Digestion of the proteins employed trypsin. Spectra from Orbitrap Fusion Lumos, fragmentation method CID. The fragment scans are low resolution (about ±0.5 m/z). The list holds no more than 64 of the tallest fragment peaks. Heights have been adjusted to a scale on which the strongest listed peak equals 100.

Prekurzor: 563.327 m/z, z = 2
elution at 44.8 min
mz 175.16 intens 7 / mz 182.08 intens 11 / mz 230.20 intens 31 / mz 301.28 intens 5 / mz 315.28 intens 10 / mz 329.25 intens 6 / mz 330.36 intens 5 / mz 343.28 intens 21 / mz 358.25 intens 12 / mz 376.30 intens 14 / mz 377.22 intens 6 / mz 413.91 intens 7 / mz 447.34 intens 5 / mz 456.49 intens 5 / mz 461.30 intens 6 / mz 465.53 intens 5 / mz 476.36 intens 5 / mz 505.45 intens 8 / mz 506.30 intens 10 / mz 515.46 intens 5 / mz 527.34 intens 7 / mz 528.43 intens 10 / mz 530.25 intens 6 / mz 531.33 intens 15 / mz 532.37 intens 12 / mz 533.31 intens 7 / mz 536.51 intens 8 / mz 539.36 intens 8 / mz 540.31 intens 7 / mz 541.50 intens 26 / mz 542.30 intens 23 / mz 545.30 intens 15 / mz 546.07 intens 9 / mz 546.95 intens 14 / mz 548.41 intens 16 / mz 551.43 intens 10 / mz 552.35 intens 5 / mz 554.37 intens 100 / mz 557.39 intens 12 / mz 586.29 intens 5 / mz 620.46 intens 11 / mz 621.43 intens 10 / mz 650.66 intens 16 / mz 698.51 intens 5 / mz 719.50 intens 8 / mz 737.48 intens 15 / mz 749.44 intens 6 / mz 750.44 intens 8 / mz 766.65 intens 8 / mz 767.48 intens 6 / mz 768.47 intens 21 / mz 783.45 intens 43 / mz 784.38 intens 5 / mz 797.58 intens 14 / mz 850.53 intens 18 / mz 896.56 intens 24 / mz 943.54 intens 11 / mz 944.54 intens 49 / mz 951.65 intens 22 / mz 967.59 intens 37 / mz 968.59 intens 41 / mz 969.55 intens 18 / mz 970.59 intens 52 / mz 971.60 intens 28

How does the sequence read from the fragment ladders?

Charge 2+ and m/z 563.327 put the neutral mass of the precursor at 1124.639 Da.

Series: y; read from: C-terminus; start: water plus a proton (19.018):
y1 175.16: +156.14 = R
y ion 476.36: +301.20 = a gap consistent with D + W
y ion 620.46: +144.10 = a gap consistent with G + S
y ion 783.45: +162.99 = Y
From: last y ion; to: whole peptide (MH+); difference: 342.20 = L/I with the terminal +229.16

b series, N-terminal end first, starting from the mass of a proton (1.007):
b1 343.28: +342.27 = L/I with the terminal +229.16
b2 506.30: +163.02 = Y
b ion 737.48: +231.18 = a gap consistent with A + C(+57.02)
b ion 850.53: +113.05 = L/I
b ion 951.65: +101.12 = T
Delta mass, final b ion to full peptide (MH+ minus water): 155.99 = R

Joining the ladders at b 737.48 and y 476.36: 87.19 = S

Result: [TMT6plex]-LY[144.10 Da]SLTR, incomplete where a mass is shown. Any L could be I.

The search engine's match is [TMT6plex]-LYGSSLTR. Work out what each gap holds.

Gap 144.10 -> GS (144.053)
Calculated mass 1124.639 Da; observed 1124.639 Da.

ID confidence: 98%
Assignments: y1 = 175.16; a1 = 315.28; b1 = 343.28; y4 = 476.36; b2 = 506.30; b3-H2O or y5-H2O = 545.30; precursor-H2O²⁺ = 554.37; y6 = 620.46; b5-H2O = 719.50; b5 = 737.48; y7 = 783.45; y7 isotope = 784.38; b6 = 850.53; b7 = 951.65